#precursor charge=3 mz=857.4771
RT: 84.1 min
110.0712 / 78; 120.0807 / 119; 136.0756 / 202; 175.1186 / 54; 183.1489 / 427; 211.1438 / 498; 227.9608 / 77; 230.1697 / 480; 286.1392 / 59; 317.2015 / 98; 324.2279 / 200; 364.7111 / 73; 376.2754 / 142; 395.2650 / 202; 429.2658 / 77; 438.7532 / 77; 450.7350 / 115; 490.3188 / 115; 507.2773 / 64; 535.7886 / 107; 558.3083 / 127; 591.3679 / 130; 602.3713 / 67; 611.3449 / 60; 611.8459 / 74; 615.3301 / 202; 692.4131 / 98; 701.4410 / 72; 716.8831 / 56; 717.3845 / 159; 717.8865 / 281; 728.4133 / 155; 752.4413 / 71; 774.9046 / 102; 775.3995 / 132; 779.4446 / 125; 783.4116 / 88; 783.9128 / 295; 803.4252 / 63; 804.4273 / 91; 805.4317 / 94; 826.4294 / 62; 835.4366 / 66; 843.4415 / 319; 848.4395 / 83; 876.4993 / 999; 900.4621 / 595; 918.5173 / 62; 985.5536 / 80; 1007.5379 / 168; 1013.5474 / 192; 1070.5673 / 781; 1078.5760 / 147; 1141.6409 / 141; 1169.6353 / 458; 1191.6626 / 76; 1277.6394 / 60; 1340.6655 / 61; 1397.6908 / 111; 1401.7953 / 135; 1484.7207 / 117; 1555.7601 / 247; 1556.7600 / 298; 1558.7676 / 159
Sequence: [TMT6plex]-GAAEGLDGLGVPIIAMPSTTNK[TMT6plex]
Posterior probability: 99%
PTMs: a TMT 6/10/11-plex tag on the N-terminus and a TMT 6/10/11-plex tag on K22; Molecular formula: C107[13C]8H194N26[15N]2O35S; Monoisotopic mass: 2569.4191 Da; Bonds covered: 18 of 21; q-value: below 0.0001; Protein match: GM14349p (anon-WO0153538.36, Q9VAC1); Position in protein: 383-404; Neutral mass: 2569.409 Da; Order not fixed by the main ion series: G1-A3, P12-I13
Matched peaks:
mz,ion
183.1489,internal PI-CO
211.1438,internal PI
230.1697,whole tag
286.1392,internal GLD
324.2279,internal PII
376.2754,y1
395.2650,internal PIIA
429.2658,b3
438.7532,y6^2
490.3188,y2
558.3083,b4
591.3679,y3
615.3301,b5
692.4131,y4
728.4133,b6
779.4446,y5
843.4415,b7
876.4993,y6
900.4621,b8
985.5536,a9
1007.5379,y7
1013.5474,b9
1070.5673,b10
1078.5760,y8
1141.6409,a11
1169.6353,b11
1191.6626,y9
1401.7953,y11

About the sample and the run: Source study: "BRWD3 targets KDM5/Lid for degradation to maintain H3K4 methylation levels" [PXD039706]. Species sampled: Drosophila melanogaster. Sample details: material: embryos; time: 18-24 h after egg laying; extract: anti-HA immunoprecipitation; mixed conditions: BRWD3-HA IP and Oregon-R control IP, 3 replicates each. Protein digestion was performed with trypsin. Fragmentation: HCD; instrument: Orbitrap Fusion.